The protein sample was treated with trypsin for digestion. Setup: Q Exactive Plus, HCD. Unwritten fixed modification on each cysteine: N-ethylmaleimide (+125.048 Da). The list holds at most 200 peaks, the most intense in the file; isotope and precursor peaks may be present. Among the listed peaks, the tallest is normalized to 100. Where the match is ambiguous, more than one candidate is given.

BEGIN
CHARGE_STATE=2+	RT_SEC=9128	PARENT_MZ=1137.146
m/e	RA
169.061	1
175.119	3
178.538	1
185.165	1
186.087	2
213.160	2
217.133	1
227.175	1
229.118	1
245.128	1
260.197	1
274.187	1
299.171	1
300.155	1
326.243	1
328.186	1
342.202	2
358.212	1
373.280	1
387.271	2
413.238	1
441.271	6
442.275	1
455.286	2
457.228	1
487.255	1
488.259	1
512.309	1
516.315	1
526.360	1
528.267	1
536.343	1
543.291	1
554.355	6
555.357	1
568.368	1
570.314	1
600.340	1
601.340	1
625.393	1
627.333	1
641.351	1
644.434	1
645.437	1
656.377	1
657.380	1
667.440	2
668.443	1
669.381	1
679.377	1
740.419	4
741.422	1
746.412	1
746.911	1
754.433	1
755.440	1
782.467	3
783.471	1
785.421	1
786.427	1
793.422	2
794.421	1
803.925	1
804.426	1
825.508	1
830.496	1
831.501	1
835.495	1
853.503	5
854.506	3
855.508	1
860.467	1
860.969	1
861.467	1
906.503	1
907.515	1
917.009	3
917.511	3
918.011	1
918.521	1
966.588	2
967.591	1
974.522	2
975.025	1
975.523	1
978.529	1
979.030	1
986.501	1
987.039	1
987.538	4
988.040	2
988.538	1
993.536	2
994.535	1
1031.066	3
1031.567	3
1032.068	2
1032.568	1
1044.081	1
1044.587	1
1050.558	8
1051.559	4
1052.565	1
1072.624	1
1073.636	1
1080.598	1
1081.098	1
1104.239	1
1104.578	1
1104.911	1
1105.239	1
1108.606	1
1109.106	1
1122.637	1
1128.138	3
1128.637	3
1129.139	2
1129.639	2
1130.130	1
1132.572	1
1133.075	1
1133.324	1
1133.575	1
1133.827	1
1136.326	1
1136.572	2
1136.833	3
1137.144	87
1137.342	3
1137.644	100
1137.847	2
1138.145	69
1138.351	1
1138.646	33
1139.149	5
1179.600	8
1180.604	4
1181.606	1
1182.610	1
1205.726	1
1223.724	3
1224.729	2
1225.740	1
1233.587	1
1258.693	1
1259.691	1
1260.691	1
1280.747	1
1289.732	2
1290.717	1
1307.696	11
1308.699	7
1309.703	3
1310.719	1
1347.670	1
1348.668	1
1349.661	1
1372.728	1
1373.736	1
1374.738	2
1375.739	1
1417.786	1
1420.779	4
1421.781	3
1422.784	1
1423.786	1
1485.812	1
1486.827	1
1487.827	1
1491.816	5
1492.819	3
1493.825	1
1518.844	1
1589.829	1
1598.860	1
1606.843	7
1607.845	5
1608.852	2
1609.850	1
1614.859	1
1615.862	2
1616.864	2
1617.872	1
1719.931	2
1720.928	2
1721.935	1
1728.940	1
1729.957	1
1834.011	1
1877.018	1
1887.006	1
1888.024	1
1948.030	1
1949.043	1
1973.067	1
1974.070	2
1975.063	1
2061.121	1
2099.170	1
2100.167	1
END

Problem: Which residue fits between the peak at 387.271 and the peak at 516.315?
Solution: The match is glutamate (E): gap 129.044, residue mass 129.043.

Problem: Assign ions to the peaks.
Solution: 175.119 y1+ +R; 274.187 y2+ +V; 387.271 y3+ +L; 516.315 y4+ +E; 679.377 y5+ +Y; 793.422 y6+ +N; 906.503 y7+ +I; 993.536 y8+ +S; 1050.558 y9+ +G; 1179.600 y10+ +E; 1307.696 y11+ +K; 1420.779 y12+ +I; 1491.816 y13+ +A; 746.412 y13++; 1606.843 y14+ +D; 803.925 y14++; 1719.931 y15+ +I; 860.467 y15++; 917.009 y16++ +L; 1948.030 y17+ +D; 974.522 y17++; 2061.121 y18+ +I; 1031.066 y18++; 1080.598 y19++ +V; 213.160 b2+ +IV; 326.243 b3+ +I; 441.271 b4+ +D; 554.355 b5+ +L; 667.440 b6+ +I; 782.467 b7+ +D; 853.503 b8+ +A; 966.588 b9+ +I; 1223.724 b11+ +KE; 1280.747 b12+ +G; 1887.006 b17+; 2099.170 b19+ +LV; 1589.829 y14-NH3+; 536.343 b5-H2O+; 835.495 b8-H2O+; 185.165 a2+; 526.360 a5+; 825.508 a8+; 1128.138 precursor-H2O++; 1137.144 precursor++; 227.175 int. LI; 229.118 int. ID; 300.155 int. IDA; 328.186 int. VID; 342.202 int. IDL; 413.238 int. LIDA; 455.286 int. IDLI; 457.228 int. DLID; 442.275 b4+ M+1; 555.357 b5+ M+1; 668.443 b6+ M+1; 746.911 y13++ M+1; 783.471 b7+ M+1; 794.421 y6+ M+1; 804.426 y14++ M+1; 854.506 b8+ M+1; 855.508 b8+ M+2; 860.969 y15++ M+1; 861.467 y15++ M+2; 907.515 y7+ M+1; 917.511 y16++ M+1; 918.011 y16++ M+2; 967.591 b9+ M+1; 975.025 y17++ M+1; 975.523 y17++ M+2; 994.535 y8+ M+1; 1031.567 y18++ M+1; 1032.068 y18++ M+2; 1032.568 y18++ M+3; 1051.559 y9+ M+1; 1052.565 y9+ M+2; 1081.098 y19++ M+1; 1128.637 precursor-H2O++ M+1; 1129.139 precursor-H2O++ M+2; 1129.639 precursor-H2O++ M+3; 1137.644 precursor++ M+1; 1138.145 precursor++ M+2; 1138.646 precursor++ M+3; 1180.604 y10+ M+1; 1181.606 y10+ M+2; 1182.610 y10+ M+3; 1224.729 b11+ M+1; 1225.740 b11+ M+2; 1308.699 y11+ M+1; 1309.703 y11+ M+2; 1421.781 y12+ M+1; 1422.784 y12+ M+2; 1423.786 y12+ M+3; 1492.819 y13+ M+1; 1493.825 y13+ M+2; 1607.845 y14+ M+1; 1608.852 y14+ M+2; 1609.850 y14+ M+3; 1720.928 y15+ M+1; 1721.935 y15+ M+2; 1888.024 b17+ M+1; 1949.043 y17+ M+1; 2100.167 b19+ M+1

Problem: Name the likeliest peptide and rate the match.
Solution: IVIDLIDAIKEGSINYELVR - 99%
Looks chimeric with: GQLPFIELNGEEIADSAIIIK, 2+, precursor 1135.62. Ions: 186.087 b2+; 260.197 y2+; 299.171 b3+; 373.280 y3+; 543.291 b5+; 644.434 y6+; 656.377 b6+; 785.421 b7+; 830.496 y8+; 1072.624 y10+; 1258.693 y12+; 1372.728 y13+; 1485.812 y14+; 1614.859 y15+